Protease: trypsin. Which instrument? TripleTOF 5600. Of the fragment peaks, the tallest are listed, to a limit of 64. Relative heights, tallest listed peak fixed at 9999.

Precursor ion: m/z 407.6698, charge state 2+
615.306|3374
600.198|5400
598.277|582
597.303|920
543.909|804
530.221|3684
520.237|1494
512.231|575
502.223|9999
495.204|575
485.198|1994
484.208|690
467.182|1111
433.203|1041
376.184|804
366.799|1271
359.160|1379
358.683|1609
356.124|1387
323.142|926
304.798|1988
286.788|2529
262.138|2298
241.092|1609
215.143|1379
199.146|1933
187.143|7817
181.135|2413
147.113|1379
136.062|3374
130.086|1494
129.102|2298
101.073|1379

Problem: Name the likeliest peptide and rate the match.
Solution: TLS(+79.97)GNDK 99%

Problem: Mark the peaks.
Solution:
ion	m/z
y5-H3PO4	502.223
a2	187.143
y5	600.198
y6-H3PO4	615.306
y1-H2O	129.102
y2	262.138
p-H3PO4^2+	358.683
y1-NH3	130.086
y1	147.113
b2	215.143
y3-NH3	359.160
y4	433.203
y3	376.184

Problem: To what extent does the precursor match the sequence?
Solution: Compared with the calculated m/z (407.6708), the error amounts to -2.4 ppm.